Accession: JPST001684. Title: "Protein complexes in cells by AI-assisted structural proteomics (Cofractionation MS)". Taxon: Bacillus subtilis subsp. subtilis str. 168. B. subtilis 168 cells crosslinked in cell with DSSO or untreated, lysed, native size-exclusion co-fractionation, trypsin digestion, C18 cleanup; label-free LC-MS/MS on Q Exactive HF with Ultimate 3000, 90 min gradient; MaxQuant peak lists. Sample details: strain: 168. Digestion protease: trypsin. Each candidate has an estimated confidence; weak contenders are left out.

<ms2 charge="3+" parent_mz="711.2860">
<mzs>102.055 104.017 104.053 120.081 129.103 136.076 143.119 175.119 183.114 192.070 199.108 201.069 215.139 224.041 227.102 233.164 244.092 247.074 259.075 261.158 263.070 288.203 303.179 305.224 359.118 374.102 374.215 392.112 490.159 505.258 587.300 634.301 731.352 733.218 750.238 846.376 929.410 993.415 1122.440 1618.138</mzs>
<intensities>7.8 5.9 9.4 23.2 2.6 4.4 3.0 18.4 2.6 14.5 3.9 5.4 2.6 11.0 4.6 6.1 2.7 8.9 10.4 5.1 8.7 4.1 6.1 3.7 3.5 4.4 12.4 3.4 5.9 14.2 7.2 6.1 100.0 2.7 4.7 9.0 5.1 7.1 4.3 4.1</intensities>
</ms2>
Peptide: MDENMEFLEM[Oxidation]DPEMAQR
Estimated probability: 99%
Chemical formula: C86H134N22O33S4
Calculated monoisotopic mass: 2130.8366 Da
Share of listed intensity explained: 78%
Backbone bonds with an ion: 12 of 16
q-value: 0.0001
Protein match: Vegetative protein 296 (sufC, P80866)
Protein positions: 126-142
Species: Bacillus subtilis
Precursor neutral mass: 2130.836 Da
Matched peaks: Imm-E = 102.055 | Imm-M = 104.053 | Imm-F = 120.081 | y1 = 175.119 | int. PE-CO = 199.108 | int. PE = 227.102 | int. FL-CO = 233.164 | int. EN = 244.092 | b2 = 247.074 | int. FL = 261.158 | int. M[Oxidation]D = 263.070 | y2 = 303.179 | int. DEN = 359.118 | int. EM[Oxidation]D-H2O = 374.102 | y3 = 374.215 | int. EM[Oxidation]D = 392.112 | b4 = 490.159 | y4 = 505.258 | y5 = 634.301 | y6 = 731.352 | b6-NH3 = 733.218 | b6 = 750.238 | y7 = 846.376 | y8-CH4SO = 929.410 | y8 = 993.415 | y9 = 1122.440